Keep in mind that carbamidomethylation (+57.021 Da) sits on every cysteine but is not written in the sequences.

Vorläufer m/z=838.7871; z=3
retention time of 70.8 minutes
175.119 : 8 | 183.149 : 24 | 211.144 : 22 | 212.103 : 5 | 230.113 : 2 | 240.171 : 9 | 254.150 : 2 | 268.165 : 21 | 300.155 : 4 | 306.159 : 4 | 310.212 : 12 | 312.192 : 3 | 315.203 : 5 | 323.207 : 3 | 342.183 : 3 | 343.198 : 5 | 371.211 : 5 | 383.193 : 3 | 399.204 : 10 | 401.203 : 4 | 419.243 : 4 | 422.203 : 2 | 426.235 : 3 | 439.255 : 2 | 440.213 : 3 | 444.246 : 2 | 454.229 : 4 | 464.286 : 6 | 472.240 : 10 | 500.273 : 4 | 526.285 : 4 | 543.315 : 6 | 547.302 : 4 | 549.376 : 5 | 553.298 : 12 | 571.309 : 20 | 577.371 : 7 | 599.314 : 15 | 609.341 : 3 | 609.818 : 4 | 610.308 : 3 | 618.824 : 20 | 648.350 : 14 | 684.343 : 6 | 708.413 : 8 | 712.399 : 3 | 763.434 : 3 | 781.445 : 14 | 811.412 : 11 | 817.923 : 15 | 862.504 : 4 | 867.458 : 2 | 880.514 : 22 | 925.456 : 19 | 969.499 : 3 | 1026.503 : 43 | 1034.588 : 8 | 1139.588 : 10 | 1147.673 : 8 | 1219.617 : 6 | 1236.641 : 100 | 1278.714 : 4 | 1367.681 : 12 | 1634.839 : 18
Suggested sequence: ATGLEVPIVPGIMPITNYTQLMR
Conf.: near certain, 99%
Mods: none
Calculated monoisotopic mass: 2513.3386 Da
Backbone bonds with an ion: 18 of 22
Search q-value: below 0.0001
Source protein: Methylenetetrahydrofolate reductase (metF, Q0KF23)
Taxon: Cupriavidus necator
Precursor neutral mass: 2513.339 Da
Annotated peaks:
175.119 : 8 (y1) | 183.149 : 24 (internal PI-CO) | 211.144 : 22 (internal PI) | 212.103 : 5 (b3-H2O) | 230.113 : 2 (b3) | 240.171 : 9 (?) | 254.150 : 2 (internal VPG) | 268.165 : 21 (internal PGI) | 300.155 : 4 (internal GLE) | 306.159 : 4 (y2) | 310.212 : 12 (internal VPI) | 312.192 : 3 (internal PIT) | 315.203 : 5 (a4) | 323.207 : 3 (?) | 342.183 : 3 (internal IMP) | 343.198 : 5 (b4) | 371.211 : 5 (?) | 383.193 : 3 (?) | 399.204 : 10 (internal PGIM) | 401.203 : 4 (internal TGLE) | 419.243 : 4 (y3) | 422.203 : 2 (?) | 426.235 : 3 (internal PITN) | 439.255 : 2 (internal LEVP) | 440.213 : 3 (?) | 444.246 : 2 (a5) | 454.229 : 4 (b5-H2O) | 464.286 : 6 (internal PIVPG) | 472.240 : 10 (b5) | 500.273 : 4 (?) | 526.285 : 4 (?) | 543.315 : 6 (a6) | 547.302 : 4 (y4) | 549.376 : 5 (?) | 553.298 : 12 (b6-H2O) | 571.309 : 20 (b6) | 577.371 : 7 (internal PIVPGI) | 599.314 : 15 (?) | 609.341 : 3 (internal PGIMPI) | 609.818 : 4 (y10-H2O(2+)) | 610.308 : 3 (y10-NH3(2+)) | 618.824 : 20 (y10(2+)) | 648.350 : 14 (y5) | 684.343 : 6 (y11(2+)) | 708.413 : 8 (?) | 712.399 : 3 (?) | 763.434 : 3 (b8-H2O) | 781.445 : 14 (b8) | 811.412 : 11 (y6) | 817.923 : 15 (y14(2+)) | 862.504 : 4 (b9-H2O) | 867.458 : 2 (y15(2+)) | 880.514 : 22 (b9) | 925.456 : 19 (y7) | 969.499 : 3 (?) | 1026.503 : 43 (y8) | 1034.588 : 8 (b11) | 1139.588 : 10 (y9) | 1147.673 : 8 (b12) | 1219.617 : 6 (y10-NH3) | 1236.641 : 100 (y10) | 1278.714 : 4 (b13) | 1367.681 : 12 (y11) | 1634.839 : 18 (y14)

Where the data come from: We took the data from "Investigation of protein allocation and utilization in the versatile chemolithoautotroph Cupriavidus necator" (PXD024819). The origin of the sample is Cupriavidus necator H16. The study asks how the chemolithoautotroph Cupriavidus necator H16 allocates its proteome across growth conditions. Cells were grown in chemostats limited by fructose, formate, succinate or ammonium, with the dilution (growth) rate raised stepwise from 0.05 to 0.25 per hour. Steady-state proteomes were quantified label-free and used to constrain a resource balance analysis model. Experimental condition: strain: H16 (DSM 428); genome: GCA_000009285.2; material: whole cells; setting: chemostat steady state; medium: minimal medium, ammonium limitation (fructose carbon source); dilution rate: 0.20 per hour. Proteins were digested with trypsin. Instrument: Q Exactive HF (fragmentation by HCD).